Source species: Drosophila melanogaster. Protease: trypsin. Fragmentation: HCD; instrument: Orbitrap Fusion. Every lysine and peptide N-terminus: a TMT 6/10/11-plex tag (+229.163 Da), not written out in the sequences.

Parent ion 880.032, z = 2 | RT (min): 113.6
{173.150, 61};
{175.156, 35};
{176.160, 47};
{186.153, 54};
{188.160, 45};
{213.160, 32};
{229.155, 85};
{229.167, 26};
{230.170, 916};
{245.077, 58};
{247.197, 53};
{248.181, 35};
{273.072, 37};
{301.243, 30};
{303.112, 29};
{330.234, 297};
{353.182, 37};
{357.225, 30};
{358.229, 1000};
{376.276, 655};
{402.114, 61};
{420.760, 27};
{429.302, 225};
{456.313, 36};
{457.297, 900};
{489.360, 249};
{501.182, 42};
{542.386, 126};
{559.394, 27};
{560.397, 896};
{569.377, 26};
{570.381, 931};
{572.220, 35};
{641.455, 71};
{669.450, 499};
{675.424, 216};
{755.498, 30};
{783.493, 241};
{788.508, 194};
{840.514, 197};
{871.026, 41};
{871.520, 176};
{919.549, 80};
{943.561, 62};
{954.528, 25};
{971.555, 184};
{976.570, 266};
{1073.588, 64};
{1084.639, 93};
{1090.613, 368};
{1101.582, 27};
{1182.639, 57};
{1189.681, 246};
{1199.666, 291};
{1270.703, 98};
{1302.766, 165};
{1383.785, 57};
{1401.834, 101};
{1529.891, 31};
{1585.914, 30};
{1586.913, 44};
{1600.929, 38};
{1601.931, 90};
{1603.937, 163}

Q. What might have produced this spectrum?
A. QVLVNGMLDALK
Confidence in the match: 0.99

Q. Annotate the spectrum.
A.
213.160 → internal VL
230.170 → cleaved tag
303.112 → internal NGM
330.234 → a_1
358.229 → b_1
376.276 → y_1
429.302 → a_2
457.297 → b_2
489.360 → y_2
542.386 → a_3
560.397 → y_3
570.381 → b_3
641.455 → a_4
669.450 → b_4
675.424 → y_4
755.498 → a_5
783.493 → b_5
788.508 → y_5
840.514 → b_6
871.026 → p-H2O^2
871.520 → p-NH3^2
919.549 → y_6
943.561 → a_7
954.528 → b_7-NH3
971.555 → b_7
976.570 → y_7
1073.588 → y_8-NH3
1084.639 → b_8
1090.613 → y_8
1182.639 → b_9-NH3
1189.681 → y_9
1199.666 → b_9
1270.703 → b_10
1302.766 → y_10
1383.785 → b_11
1401.834 → y_11

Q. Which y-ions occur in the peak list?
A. y1, y2, y3, y4, y5, y6, y7, y8, y9, y10 and y11.

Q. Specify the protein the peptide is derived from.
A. GH07286p (Dmel\CG13850, Q9VD14), residues 439 to 450.

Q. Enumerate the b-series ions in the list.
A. b1, b2, b3, b4, b5, b6, b7, b8, b9, b10 and b11.